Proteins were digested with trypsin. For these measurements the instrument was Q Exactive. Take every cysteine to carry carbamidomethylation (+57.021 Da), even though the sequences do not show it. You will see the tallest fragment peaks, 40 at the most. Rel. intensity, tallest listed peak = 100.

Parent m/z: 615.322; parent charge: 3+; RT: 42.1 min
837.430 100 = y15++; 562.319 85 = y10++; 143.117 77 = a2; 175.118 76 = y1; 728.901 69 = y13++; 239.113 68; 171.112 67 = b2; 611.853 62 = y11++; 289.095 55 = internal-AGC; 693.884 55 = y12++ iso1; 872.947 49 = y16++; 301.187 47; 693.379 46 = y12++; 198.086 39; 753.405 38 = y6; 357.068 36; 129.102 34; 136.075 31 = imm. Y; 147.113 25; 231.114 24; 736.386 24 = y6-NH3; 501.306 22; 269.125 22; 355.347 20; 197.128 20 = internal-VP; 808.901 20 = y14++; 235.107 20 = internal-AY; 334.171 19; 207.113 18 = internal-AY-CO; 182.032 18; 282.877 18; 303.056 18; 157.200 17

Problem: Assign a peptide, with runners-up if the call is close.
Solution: VAGCAYVATVVPNNPRR
Confidence in the match: 0.99
Other possibilities: none

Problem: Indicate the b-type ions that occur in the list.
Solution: b2.

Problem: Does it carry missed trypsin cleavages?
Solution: Total missed: 1 (after R16).